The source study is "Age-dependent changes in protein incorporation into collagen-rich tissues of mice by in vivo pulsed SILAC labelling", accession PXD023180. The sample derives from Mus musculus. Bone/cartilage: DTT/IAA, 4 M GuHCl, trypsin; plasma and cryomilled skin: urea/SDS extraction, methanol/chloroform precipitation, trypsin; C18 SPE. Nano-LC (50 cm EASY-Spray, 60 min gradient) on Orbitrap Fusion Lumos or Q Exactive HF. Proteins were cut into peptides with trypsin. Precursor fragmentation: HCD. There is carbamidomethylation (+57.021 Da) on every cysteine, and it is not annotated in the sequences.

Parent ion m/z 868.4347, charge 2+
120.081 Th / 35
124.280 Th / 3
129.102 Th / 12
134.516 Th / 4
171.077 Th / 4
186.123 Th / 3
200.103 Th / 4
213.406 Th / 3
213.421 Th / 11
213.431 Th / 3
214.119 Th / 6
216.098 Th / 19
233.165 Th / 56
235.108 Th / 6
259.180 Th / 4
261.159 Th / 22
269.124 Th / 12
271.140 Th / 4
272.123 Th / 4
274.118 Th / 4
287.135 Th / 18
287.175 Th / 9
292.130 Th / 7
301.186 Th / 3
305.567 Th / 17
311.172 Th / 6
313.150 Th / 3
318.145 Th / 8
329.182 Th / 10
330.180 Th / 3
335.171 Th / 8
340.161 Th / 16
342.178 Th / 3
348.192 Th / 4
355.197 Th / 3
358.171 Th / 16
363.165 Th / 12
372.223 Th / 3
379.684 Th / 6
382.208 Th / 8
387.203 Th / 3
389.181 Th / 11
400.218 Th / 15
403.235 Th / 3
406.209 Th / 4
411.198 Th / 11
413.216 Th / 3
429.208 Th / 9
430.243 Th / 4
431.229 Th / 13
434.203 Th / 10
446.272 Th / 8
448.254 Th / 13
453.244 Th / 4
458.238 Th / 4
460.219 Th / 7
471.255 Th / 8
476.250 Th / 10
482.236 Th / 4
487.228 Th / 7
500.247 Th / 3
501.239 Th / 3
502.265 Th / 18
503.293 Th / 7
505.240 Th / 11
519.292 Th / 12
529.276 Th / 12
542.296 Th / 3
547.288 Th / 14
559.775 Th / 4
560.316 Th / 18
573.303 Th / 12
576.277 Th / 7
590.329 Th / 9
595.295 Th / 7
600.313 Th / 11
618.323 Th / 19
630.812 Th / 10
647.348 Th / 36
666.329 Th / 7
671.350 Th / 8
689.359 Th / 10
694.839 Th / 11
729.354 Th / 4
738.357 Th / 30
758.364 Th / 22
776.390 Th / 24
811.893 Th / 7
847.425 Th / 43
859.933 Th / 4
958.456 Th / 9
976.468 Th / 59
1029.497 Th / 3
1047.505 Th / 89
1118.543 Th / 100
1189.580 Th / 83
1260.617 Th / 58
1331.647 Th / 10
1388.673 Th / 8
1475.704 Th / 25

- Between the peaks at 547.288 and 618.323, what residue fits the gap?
  Between the peaks lies a gap of 71.035, matching alanine (A), for which the residue mass is 71.037.

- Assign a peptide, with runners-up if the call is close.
  1. LFSGAAAAAEAESGGGGGKK [99%]

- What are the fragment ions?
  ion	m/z
y5	446.272
y6	503.293
y7	560.316
y8	647.348
y9	776.390
y10	847.425
y11	976.468
y12	1047.505
y13	1118.543
y13++	559.775
y14	1189.580
y14++	595.295
y15	1260.617
y15++	630.812
y16	1331.647
y16++	666.329
y17	1388.673
y17++	694.839
y18	1475.704
y18++	738.357
y19++	811.893
b2	261.159
b3	348.192
b5	476.250
b6	547.288
b7	618.323
b8	689.359
y1-H2O	129.102
y4-NH3	372.223
y11-H2O	958.456
y12-H2O	1029.497
y18-H2O++	729.354
b3-H2O	330.180
b4-H2O	387.203
b5-H2O	458.238
b6-H2O	529.276
b7-H2O	600.313
b8-H2O	671.350
a2	233.165
a5	448.254
a6	519.292
a7	590.329
int GK	186.123
int GAA	200.103
int AAA	214.119
int SGA	216.098
int FS	235.108
int GAAA	271.140
int AAE	272.123
int FSG-H2O	274.118
int SGAA	287.135
int FSG	292.130
int FSGA	363.165
immonium F	120.081